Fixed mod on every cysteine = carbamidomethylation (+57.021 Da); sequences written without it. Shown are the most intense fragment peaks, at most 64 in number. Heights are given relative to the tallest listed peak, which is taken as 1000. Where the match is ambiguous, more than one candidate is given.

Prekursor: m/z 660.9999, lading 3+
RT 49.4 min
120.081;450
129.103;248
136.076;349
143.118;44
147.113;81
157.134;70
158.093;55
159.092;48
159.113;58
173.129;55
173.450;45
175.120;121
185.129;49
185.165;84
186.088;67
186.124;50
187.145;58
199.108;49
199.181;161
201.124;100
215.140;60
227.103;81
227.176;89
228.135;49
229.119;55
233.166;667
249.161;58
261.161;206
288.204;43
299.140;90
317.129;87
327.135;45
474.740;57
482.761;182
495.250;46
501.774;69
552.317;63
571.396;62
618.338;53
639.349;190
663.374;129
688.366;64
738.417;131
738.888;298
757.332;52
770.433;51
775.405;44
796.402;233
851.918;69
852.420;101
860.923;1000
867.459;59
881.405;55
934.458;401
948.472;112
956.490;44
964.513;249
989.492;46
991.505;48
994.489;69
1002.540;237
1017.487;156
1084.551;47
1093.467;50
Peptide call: LFEDCRPVPEVSYTIR [firm]
Elemental formula: C88H137N23O27S
Monoisotopic mass: 1979.9775 Da
Error: +0.2 ppm
Termini: one end was not made by the enzyme
Annotation: 120.081 is immonium F; 136.076 is immonium Y; 158.093 is y1-NH3; 175.120 is y1; 186.124 is y3-H2O++; 187.145 is int TI-CO; 199.108 is int PE-CO; 201.124 is int EV-CO; 215.140 is int TI; 227.103 is int PE; 229.119 is int EV; 233.166 is a2; 261.161 is b2; 288.204 is y2; 482.761 is y8++; 552.317 is y4; 639.349 is y5; 738.417 is y6; 738.888 is y12++; 796.402 is y13++; 851.918 is y14-H2O++; 852.420 is y14-H2O++ iso1; 860.923 is y14++; 867.459 is y7; 934.458 is y15++; 964.513 is y8; 989.492 is a8; 1017.487 is b8

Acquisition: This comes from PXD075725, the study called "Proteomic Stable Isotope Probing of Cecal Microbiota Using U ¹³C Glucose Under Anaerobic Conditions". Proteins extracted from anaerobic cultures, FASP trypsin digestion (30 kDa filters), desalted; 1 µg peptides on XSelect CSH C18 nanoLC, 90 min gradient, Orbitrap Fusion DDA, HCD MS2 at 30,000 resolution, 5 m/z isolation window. Protease used: trypsin. Precursors were fragmented using HCD; instrument: Orbitrap Fusion Lumos.